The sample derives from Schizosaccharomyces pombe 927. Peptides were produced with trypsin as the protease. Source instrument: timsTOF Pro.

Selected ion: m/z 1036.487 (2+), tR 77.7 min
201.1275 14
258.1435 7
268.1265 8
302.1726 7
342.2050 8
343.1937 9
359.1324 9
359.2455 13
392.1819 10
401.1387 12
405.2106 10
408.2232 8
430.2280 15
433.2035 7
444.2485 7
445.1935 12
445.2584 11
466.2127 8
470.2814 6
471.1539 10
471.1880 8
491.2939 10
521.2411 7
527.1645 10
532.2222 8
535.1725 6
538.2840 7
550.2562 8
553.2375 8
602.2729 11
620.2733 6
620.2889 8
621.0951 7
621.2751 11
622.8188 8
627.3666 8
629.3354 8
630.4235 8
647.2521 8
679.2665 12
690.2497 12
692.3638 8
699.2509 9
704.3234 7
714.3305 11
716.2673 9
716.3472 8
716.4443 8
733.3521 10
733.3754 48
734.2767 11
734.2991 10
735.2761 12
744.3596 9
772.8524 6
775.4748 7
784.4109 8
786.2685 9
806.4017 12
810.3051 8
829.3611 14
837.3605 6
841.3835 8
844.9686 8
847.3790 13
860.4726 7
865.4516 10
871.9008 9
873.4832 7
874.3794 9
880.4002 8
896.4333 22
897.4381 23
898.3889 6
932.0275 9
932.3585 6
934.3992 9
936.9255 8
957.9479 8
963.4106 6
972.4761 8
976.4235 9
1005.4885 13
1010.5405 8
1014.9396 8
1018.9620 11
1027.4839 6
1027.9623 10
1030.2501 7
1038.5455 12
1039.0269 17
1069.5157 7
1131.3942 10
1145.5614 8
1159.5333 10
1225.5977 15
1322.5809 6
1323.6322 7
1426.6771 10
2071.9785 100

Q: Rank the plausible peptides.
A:
1) SLEDSDSLSELYLTNEEK, near certain

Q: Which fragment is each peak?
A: 258.1435 is y2-H2O+ | 302.1726 is a3+ | 445.1935 is b4+ | 532.2222 is b5+ | 602.2729 is y5-H2O+ | 620.2889 is y5+ | 647.2521 is b6+ | 716.2673 is b7-H2O+ | 716.3472 is y6-NH3+ | 733.3754 is y6+ | 734.2767 is b7+ | 829.3611 is b8-H2O+ | 847.3790 is b8+ | 871.9008 is y15++ | 896.4333 is y7+ | 897.4381 is y7+ isotope | 934.3992 is b9+ | 1027.4839 is p-H2O++ | 1027.9623 is p-NH3++ | 1225.5977 is y10+

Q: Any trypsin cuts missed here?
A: Missed cleavages: none.